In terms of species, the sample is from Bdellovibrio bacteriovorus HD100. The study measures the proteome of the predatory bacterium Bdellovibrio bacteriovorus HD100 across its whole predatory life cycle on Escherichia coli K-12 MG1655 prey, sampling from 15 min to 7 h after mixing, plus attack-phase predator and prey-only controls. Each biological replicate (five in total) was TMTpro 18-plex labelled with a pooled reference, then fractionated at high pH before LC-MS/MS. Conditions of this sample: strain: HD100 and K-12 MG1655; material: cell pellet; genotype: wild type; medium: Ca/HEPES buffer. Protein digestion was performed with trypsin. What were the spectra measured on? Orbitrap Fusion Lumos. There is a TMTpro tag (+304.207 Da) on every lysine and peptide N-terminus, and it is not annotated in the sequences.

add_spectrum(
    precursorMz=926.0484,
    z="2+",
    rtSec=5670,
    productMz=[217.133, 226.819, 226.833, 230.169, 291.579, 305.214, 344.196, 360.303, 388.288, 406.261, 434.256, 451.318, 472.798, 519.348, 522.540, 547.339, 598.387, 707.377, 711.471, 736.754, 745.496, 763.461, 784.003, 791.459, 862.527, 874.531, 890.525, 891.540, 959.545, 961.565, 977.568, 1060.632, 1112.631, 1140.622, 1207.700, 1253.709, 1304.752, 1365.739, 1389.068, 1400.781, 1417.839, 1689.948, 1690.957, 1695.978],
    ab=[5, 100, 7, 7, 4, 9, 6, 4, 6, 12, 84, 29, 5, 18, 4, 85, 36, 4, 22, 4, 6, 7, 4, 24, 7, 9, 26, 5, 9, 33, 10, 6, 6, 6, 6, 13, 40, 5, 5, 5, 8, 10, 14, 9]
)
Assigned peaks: y1 +K 451.318, y2 +F 598.387, y3 +L 711.471, y4 +Y 874.531, y5 +S 961.565, y6 +V 1060.632, y7 +F 1207.700, y8 +P 1304.752, y9 +L 1417.839, b1 +E 434.256, b2 +L 547.339, b4 +PF 791.459, b5 +V 890.525, b6 +S 977.568, b7 +Y 1140.622, b8 +L 1253.709, b9 +F 1400.781, b6-H2O 959.545, a1 406.261, a2 519.348, a4 763.461, a5 862.527, a7 1112.631, internal PFV 344.196, internal PFVSYL 707.377, whole tag 305.214
Plausible peptides:
#1 ELPFVSYLFK	confident, 99%
Mods: only the fixed ones
Chemical formula: C79[13C]14H141N13[15N]4O21
Monoisotopic mass: 1850.0839 Da
Backbone bonds with an ion: 9 of 9
Stretches of unproven order: none